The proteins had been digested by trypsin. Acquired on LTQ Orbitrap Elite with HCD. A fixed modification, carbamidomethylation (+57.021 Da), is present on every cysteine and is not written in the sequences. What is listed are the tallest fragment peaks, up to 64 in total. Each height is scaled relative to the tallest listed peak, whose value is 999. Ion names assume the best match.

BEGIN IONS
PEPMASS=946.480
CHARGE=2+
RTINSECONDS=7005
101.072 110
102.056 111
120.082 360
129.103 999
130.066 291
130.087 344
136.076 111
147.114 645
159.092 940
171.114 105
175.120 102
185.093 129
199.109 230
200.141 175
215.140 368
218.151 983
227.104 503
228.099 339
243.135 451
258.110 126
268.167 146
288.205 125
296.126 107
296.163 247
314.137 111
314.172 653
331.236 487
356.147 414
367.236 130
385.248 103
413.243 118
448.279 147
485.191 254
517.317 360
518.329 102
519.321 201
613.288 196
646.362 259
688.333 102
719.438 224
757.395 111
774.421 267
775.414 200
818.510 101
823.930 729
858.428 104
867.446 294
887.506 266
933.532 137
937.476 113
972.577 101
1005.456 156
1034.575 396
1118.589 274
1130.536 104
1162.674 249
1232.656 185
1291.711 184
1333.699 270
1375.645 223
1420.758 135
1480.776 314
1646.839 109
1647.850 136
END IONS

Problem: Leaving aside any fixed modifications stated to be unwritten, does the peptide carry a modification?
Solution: None to report.

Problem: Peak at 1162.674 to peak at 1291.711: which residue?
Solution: The spacing comes out at 129.037. That corresponds to glutamate (E), residue mass 129.043.

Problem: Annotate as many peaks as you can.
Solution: 147.11 = y1 | 218.15 = y2 | 331.24 = y3 | 517.32 = y4 | 646.36 = y5 | 774.42 = y6 | 887.51 = y7 | 1034.58 = y8 | 1162.67 = y9 | 1291.71 = y10 | 1420.76 = y11 | 1646.84 = y13 | 823.93 = y13++ | 867.45 = y14++ | 1005.46 = b9 | 1375.65 = b12 | 688.33 = b12++ | 129.10 = y1-H2O | 130.09 = y1-NH3 | 200.14 = y2-H2O | 757.40 = y6-NH3 | 228.10 = b3-H2O | 937.48 = precursor-H2O++ | 185.09 = internal SP | 199.11 = internal PE-CO | 227.10 = internal PE | 258.11 = internal QE | 296.13 = internal SPE-H2O | 314.14 = internal SPE | 356.15 = internal PEE | 485.19 = internal PEEE | 613.29 = internal PEEEK | 101.07 = imm. Q | 102.06 = imm. E | 120.08 = imm. F | 159.09 = imm. W | 1647.85 = y13 isotope

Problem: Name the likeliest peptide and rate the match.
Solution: ASSPEEEKFIQEWLAK
Estimated probability: 99%
Runners-up: none
Another precursor seems to contribute: ELAVFTNGQDVSLASTLK (2+), giving 243.14 = b2 | 314.17 = b3 | 413.24 = b4 | 448.28 = y4 | 719.44 = y7 | 933.53 = y9 | 1232.66 = y12 | 1333.70 = y13 | 1480.78 = y14